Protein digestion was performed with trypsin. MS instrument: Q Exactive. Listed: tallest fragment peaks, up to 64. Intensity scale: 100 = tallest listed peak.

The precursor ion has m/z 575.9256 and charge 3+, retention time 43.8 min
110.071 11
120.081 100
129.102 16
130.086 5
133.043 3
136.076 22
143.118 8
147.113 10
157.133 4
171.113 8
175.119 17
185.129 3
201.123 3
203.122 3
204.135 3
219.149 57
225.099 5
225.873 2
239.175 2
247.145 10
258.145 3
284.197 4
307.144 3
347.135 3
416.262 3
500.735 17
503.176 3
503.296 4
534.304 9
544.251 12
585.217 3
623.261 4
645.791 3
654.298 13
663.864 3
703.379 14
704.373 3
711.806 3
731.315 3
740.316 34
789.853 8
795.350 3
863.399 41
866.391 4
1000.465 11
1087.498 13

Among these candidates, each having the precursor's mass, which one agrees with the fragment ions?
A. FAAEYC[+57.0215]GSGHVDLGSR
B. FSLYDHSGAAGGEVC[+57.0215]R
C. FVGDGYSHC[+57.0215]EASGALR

Answer: C
Tally of matched b and y ions: 3 for A, 2 for B and 14 for C.

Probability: 0.99
Annotated peaks: imm H at 110.071, imm F at 120.081, imm C(cam) at 133.043, imm Y at 136.076, internal-AL-CO at 157.133, y1+ at 175.119, internal-AL at 185.129, a2+ at 219.149, internal-SH at 225.099, b2+ at 247.145, y4+ at 416.262, y9++ at 500.735, y5+ at 503.296, y10++ at 544.251, y12-NH3++ at 645.791, y12++ at 654.298, y7+ at 703.379, y13++ at 711.806, y14-H2O++ at 731.315, y14++ at 740.316, y15++ at 789.853, y8+ at 863.399, y9+ at 1000.465, y10+ at 1087.498